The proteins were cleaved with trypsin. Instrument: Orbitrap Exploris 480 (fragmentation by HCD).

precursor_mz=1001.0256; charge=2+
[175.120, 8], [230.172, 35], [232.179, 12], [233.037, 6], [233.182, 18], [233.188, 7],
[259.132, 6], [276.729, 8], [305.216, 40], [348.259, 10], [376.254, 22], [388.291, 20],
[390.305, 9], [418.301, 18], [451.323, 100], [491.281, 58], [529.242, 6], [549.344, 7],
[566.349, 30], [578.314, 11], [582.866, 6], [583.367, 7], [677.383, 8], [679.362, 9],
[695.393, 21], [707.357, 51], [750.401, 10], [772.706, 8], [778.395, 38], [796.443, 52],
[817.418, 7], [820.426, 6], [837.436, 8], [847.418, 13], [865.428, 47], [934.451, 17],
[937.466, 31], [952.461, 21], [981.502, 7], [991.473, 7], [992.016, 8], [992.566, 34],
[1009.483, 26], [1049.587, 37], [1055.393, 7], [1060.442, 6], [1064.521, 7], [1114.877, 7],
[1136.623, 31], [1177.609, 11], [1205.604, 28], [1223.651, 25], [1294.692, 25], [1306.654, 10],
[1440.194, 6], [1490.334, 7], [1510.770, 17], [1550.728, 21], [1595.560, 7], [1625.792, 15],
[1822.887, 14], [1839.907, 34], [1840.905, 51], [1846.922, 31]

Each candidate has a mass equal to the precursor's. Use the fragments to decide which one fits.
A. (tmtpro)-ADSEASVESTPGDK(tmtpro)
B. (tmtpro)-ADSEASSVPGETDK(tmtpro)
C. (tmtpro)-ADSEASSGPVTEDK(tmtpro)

The answer is C, (tmtpro)-ADSEASSGPVTEDK(tmtpro). Totals of matched b and y ions: 14 for A, 18 for B and 22 for C.

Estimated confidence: 99%
Labelled peaks:
ion	m/z
y1 +K(tmtpro)	451.323
y2 +D	566.349
y3 +E	695.393
y4 +T	796.443
y6 +PV	992.566
y7 +G	1049.587
y8 +S	1136.623
y9 +S	1223.651
y10 +A	1294.692
y12 +SE	1510.770
y13 +D	1625.792
b1 +(tmtpro)-A	376.254
b2 +D	491.281
b3 +S	578.314
b4 +E	707.357
b5 +A	778.395
b6 +S	865.428
b7 +S	952.461
b8 +G	1009.483
b10 +PV	1205.604
b11 +T	1306.654
b13 +ED	1550.728
y3-18	677.383
b6-18	847.418
b7-18	934.451
b8-18	991.473
a1	348.259
a4	679.362
a5	750.401
a6	837.436
a10	1177.609
precursor-18(2+)	992.016
cleaved tag	305.216